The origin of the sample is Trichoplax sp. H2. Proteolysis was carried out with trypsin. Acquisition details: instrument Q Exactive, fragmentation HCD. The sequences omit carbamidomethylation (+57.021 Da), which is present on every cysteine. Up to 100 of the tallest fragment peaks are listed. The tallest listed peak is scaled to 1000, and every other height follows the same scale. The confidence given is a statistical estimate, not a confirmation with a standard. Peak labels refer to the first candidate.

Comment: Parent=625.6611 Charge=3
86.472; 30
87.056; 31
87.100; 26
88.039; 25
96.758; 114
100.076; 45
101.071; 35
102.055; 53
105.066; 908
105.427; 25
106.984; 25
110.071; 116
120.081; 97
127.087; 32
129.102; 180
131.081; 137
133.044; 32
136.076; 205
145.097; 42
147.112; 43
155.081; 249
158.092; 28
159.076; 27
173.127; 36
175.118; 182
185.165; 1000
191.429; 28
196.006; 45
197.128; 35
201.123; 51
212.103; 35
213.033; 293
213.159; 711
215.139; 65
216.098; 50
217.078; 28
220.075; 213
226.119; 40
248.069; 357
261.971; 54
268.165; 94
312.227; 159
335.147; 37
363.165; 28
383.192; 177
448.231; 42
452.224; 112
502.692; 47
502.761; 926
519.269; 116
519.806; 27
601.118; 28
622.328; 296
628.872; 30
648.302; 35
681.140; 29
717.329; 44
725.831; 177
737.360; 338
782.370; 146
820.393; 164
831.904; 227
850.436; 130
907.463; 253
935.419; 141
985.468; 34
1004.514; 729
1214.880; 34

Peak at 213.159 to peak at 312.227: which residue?
The gap comes to 99.068. The residue that fits is valine (V), residue mass 99.068.

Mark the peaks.
87.06 (immonium N) | 88.04 (immonium D) | 102.06 (immonium E) | 133.04 (immonium C(cam)) | 158.09 (y1-NH3) | 175.12 (y1) | 185.17 (a2) | 213.16 (b2) | 312.23 (b3) | 335.15 (y2) | 448.23 (y3) | 519.27 (y4) | 725.83 (y13++) | 782.37 (y14++) | 820.39 (y7) | 831.90 (y15++) | 935.42 (y8)

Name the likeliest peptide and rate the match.
VIVITGDNKDTAEAICR (near certain)
Another precursor seems to contribute: SCPGLDGLYNR [z=2] - 248.07 (b2) | 452.22 (y3) | 622.33 (y5) | 850.44 (y7) | 907.46 (y8) | 1004.51 (y9)